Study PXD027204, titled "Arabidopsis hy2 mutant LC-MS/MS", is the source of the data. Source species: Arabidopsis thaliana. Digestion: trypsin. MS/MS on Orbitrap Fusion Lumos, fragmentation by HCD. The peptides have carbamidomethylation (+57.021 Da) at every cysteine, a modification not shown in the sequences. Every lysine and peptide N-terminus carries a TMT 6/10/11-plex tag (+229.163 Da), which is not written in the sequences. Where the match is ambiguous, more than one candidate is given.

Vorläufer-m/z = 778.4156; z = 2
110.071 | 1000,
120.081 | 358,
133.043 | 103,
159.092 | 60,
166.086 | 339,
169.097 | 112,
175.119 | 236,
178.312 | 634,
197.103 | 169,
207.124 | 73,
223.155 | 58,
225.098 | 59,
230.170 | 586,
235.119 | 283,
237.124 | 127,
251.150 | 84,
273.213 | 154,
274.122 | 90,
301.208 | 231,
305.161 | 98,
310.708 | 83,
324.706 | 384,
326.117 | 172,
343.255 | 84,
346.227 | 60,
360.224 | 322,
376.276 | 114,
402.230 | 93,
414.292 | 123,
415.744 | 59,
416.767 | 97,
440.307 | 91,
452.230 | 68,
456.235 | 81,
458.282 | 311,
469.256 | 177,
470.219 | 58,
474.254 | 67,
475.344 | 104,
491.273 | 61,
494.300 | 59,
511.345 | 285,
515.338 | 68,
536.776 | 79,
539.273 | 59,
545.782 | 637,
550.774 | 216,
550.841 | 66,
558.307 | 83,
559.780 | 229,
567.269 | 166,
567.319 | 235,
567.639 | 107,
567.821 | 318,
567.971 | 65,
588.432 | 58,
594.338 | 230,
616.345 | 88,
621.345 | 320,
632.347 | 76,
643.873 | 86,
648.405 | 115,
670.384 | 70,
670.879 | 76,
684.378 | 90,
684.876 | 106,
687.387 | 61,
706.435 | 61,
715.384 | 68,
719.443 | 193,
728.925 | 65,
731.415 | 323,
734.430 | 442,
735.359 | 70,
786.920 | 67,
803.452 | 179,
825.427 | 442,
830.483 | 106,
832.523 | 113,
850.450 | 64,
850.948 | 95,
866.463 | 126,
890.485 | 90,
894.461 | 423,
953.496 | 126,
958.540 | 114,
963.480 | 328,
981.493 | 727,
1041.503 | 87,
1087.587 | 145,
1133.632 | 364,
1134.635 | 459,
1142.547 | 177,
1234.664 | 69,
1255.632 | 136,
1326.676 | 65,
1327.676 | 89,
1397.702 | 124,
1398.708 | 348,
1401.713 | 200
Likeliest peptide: ALTTDVQEFFR (confidence 0.90)
Calculated monoisotopic mass: 1554.8245 Da; Bonds covered: 8 of 10; Order not shown by the fragments: T4-D5
Annotation:
Imm-F: 120.081
y1: 175.119
whole tag: 230.170
a1: 273.213
b1: 301.208
y2-17: 305.161
b2: 414.292
y3-17: 452.230
y3: 469.256
b3: 515.338
b5: 731.415
y6: 825.427
b6: 830.483
b7: 958.540
y8: 1041.503
b8: 1087.587
y9: 1142.547
y10: 1255.632